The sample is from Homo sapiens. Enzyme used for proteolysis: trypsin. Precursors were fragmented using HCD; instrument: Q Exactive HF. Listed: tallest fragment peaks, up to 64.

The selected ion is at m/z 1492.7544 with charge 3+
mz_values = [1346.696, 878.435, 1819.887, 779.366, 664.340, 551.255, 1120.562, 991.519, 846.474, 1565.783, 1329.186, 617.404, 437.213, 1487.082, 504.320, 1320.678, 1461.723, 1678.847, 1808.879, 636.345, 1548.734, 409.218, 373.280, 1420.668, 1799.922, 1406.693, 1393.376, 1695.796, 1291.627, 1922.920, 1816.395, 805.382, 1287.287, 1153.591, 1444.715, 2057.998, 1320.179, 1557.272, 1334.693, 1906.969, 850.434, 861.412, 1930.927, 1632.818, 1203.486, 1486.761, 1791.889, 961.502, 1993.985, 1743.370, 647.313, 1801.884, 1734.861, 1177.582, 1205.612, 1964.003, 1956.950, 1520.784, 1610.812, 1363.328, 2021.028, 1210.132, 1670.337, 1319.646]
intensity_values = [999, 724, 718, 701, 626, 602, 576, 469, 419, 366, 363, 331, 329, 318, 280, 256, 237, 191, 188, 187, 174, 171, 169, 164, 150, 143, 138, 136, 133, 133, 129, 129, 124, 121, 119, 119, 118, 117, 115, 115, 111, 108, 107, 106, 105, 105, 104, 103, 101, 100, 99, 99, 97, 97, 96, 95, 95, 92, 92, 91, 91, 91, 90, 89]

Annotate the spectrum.
373.28 -> y3; 504.32 -> y4; 617.40 -> y5; 846.47 -> y7; 961.50 -> y8; 1346.70 -> y12; 1461.72 -> y13; 1819.89 -> y16; 1956.95 -> y17; 2058.00 -> y18; 1334.69 -> y24^2; 1678.85 -> y30^2; 1743.37 -> y31^2; 1799.92 -> y32^2; 1906.97 -> y34^2; 437.21 -> b4; 551.26 -> b5; 664.34 -> b6; 779.37 -> b7; 878.44 -> b8; 991.52 -> b9; 1120.56 -> b10; 1177.58 -> b11; 1291.63 -> b12; 1420.67 -> b13; 1548.73 -> b14; 1695.80 -> b15; 1808.88 -> b16; 1922.92 -> b17; 1153.59 -> b21^2; 1210.13 -> b22^2; 1329.19 -> b24^2; 1565.78 -> b28^2; 1801.88 -> y16-H2O; 1670.34 -> y30-NH3^2; 1734.86 -> y31-NH3^2; 647.31 -> b6-NH3; 861.41 -> b8-NH3; 1320.18 -> b24-H2O^2; 1320.68 -> b24-NH3^2; 1557.27 -> b28-NH3^2; 409.22 -> a4; 636.35 -> a6; 1486.76 -> parent-H2O^3; 1487.08 -> parent-NH3^3

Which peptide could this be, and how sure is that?
LGEHNIDVLEGNEQFINAAKIITHPNFN[Deamidated]GNTLDNDIMLIK - very high, 98%

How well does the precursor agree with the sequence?
m/z (calc) = 1492.7550; error = -0.4 ppm.